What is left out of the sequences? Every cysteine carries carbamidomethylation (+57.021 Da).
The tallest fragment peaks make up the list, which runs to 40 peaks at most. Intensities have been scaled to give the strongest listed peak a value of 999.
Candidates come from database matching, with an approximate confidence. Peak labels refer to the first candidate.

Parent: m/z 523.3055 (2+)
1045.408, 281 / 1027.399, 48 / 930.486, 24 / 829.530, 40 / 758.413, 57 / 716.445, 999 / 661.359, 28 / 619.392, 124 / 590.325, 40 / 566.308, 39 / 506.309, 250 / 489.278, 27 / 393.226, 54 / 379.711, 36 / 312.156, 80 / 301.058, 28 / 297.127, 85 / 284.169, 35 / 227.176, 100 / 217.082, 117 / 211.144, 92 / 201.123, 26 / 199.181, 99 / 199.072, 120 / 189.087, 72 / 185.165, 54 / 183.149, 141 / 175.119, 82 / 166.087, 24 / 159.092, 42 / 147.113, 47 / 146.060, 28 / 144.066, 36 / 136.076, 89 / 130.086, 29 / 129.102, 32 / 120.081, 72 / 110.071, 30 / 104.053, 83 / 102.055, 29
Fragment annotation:
120.081	imm F
175.119	y1
183.149	internal LP-28
189.087	a2
199.072	b2-18
199.181	internal IL-28
211.144	internal LP
217.082	b2
227.176	internal IL
312.156	b3-18
393.226	y3
489.278	y4-17
506.309	y4
619.392	y5
716.445	y6
829.530	y7
Candidate: DTLPILFAR
Probability correct: 0.99
Calculated mass: 1044.5968 Da; Precursor error: -0.3 ppm; Share of listed intensity explained: 66%; Cleavages seen: 6 of 8; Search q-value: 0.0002; From protein: 60S acidic ribosomal protein P2, putative (Tb10.70.4060, Q38BQ9); Protein positions: 45-53

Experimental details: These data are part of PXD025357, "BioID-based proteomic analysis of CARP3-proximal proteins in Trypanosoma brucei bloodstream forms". Species sampled: Trypanosoma brucei. Sample conditions: material: cells; time: bloodstream form. The digestion used trypsin. Recorded on Q Exactive. The peak lists were processed by MaxQuant, which moves fragments of known charge to their 1+ m/z.